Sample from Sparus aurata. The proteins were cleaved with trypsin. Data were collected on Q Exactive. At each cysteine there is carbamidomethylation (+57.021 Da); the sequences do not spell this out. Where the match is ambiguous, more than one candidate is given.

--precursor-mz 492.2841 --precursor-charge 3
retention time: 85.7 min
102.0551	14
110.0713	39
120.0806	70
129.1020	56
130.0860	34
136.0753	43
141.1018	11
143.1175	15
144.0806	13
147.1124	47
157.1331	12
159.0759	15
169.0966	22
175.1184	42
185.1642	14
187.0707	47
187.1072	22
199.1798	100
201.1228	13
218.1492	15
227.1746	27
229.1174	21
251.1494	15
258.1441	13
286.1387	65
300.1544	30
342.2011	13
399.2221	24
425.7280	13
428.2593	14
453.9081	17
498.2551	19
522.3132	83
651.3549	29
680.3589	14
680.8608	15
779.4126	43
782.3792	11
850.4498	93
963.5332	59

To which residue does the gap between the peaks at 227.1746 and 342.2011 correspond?
The gap is 115.0265, which matches aspartate (D), residue mass 115.0269.

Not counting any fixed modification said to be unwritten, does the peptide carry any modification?
No modifications to list.

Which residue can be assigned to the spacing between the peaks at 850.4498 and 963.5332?
Gap of 113.0834 observed, consistent with residue mass 113.0841 for leucine or isoleucine (L/I).

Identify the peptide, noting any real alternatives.
ILDAVIAQEPLHR
Confidence: confident, 99%
Also possible: none

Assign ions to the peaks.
[(175.1184, "y_1"), (522.3132, "y_4"), (651.3549, "y_5"), (779.4126, "y_6"), (850.4498, "y_7"), (425.7280, "y_7++"), (963.5332, "y_8"), (227.1746, "b_2"), (342.2011, "b_3"), (199.1798, "a_2"), (159.0759, "internal DA-CO"), (187.0707, "internal DA"), (201.1228, "internal LD-CO"), (229.1174, "internal LD"), (251.1494, "internal LH"), (286.1387, "internal DAV"), (300.1544, "internal LDA"), (399.2221, "internal LDAV"), (102.0551, "immonium E"), (110.0713, "immonium H")]

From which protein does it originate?
116 kDa U5 small nuclear ribonucleoprotein component (EFTUD2, A0A671W2B2), residues 790 to 802.

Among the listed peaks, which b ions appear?
b2 and b3.

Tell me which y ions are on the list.
y1, y4, y5, y6, y7 and y8.